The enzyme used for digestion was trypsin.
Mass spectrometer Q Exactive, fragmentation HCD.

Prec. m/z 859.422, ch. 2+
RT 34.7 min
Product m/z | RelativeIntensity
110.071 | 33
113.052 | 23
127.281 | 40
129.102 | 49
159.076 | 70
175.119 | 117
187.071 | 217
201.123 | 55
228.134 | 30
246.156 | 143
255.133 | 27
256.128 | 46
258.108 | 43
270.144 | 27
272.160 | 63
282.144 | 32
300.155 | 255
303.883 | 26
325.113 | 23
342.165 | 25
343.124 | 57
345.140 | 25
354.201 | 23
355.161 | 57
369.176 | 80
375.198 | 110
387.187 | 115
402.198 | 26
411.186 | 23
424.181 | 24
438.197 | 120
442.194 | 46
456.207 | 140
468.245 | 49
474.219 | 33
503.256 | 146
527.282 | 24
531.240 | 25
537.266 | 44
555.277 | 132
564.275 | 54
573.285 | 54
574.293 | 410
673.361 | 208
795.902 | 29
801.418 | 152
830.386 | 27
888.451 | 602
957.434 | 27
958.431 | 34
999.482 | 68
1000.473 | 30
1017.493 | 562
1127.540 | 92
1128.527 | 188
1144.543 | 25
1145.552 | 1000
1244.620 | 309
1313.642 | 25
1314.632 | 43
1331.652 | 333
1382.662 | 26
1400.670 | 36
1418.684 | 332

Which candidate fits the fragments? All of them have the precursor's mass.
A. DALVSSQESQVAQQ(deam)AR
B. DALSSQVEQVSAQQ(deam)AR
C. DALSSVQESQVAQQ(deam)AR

C = DALSSVQESQVAQQ(deam)AR. How many b and y ions does each candidate match? 16 for A, 17 for B and 20 for C.

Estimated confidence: secure, 98%
Fragment assignments:
* 175.12 = y1
* 246.16 = y2
* 375.20 = y3
* 503.26 = y4
* 574.29 = y5
* 673.36 = y6
* 801.42 = y7
* 888.45 = y8
* 1017.49 = y9
* 1145.55 = y10
* 1244.62 = y11
* 1331.65 = y12
* 1418.68 = y13
* 187.07 = b2
* 300.16 = b3
* 387.19 = b4
* 474.22 = b5
* 573.29 = b6
* 830.39 = b8
* 1144.54 = b11
* 999.48 = y9-18
* 1000.47 = y9-17
* 1128.53 = y10-17
* 564.28 = y10-18^2
* 1313.64 = y12-18
* 1314.63 = y12-17
* 1400.67 = y13-18
* 282.14 = b3-18
* 369.18 = b4-18
* 456.21 = b5-18
* 555.28 = b6-18
* 159.08 = a2
* 272.16 = a3
* 201.12 = int LS
* 228.13 = int VQ
* 258.11 = int QE
* 345.14 = int QES
* 402.20 = int SSVQ